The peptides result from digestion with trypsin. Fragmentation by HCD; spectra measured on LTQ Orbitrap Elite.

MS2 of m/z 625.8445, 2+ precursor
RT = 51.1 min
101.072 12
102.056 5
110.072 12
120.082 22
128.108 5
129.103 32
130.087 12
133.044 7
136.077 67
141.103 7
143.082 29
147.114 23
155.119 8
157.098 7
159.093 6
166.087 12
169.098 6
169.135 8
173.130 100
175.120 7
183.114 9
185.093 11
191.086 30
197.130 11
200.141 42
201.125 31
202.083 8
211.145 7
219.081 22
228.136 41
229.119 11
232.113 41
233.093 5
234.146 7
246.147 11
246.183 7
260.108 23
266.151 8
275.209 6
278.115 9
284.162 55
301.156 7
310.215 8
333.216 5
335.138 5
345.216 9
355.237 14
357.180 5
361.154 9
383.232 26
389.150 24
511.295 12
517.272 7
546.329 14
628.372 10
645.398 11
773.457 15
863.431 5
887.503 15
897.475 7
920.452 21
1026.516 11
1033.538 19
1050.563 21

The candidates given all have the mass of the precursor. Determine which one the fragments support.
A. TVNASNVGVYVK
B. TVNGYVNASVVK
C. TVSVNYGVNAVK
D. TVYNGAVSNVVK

Result: D, TVYNGAVSNVVK. b and y ion matches: 4 for A, 4 for B, 4 for C and 8 for D.

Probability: 99%
Assigned peaks:
m/z 147.114: y(1) +K
m/z 246.183: y(2) +V
m/z 546.329: y(5) +SNV
m/z 645.398: y(6) +V
m/z 773.457: y(8) +GA
m/z 887.503: y(9) +N
m/z 1050.563: y(10) +Y
m/z 201.125: b(2) +TV
m/z 129.103: y(1)-H2O
m/z 130.087: y(1)-NH3
m/z 628.372: y(6)-NH3
m/z 1033.538: y(10)-NH3
m/z 517.272: y(10)-NH3^2
m/z 183.114: b(2)-H2O
m/z 173.130: a(2)
m/z 228.136: internal-GAV
m/z 335.138: internal-YNG
m/z 136.077: Imm-Y